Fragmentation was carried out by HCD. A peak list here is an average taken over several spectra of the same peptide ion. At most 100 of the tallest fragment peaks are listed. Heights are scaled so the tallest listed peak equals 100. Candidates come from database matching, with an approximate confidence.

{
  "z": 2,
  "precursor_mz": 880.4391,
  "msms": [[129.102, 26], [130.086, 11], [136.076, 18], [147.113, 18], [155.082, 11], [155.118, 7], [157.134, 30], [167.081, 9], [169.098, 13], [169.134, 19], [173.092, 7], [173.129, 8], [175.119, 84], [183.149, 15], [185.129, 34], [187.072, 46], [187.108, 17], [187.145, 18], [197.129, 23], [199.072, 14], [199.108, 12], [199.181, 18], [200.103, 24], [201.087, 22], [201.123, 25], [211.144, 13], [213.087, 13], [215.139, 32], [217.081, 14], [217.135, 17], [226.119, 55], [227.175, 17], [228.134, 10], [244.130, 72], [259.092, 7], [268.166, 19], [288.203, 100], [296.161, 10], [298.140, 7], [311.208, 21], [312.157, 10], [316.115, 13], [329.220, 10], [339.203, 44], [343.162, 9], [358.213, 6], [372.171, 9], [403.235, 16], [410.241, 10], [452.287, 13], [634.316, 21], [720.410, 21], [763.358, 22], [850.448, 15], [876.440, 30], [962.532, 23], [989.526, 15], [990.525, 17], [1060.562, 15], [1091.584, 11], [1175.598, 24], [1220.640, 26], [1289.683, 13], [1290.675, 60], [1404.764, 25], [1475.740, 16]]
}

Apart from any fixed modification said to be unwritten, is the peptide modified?
Negative.

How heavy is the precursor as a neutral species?
1758.864 Da, from (m/z − 1.00728) × 2.

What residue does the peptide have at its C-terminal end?
Arginine (R)

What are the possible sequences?
DAVGELDALIESSGIDR
Confidence: 99%
Other candidates: none close

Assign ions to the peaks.
175.119 = y1, 403.235 = y3, 634.316 = y6, 763.358 = y7, 876.440 = y8, 989.526 = y9, 1060.562 = y10, 1175.598 = y11, 187.072 = b2, 343.162 = b4, 990.525 = y9 isotope

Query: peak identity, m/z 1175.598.
The peak at m/z 1175.598 is the ion y11, which here means the last 11 residues (DALIESSGIDR), charge 1+.

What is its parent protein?
RecBCD enzyme subunit RecB (recB, P08394), residues 238 to 254.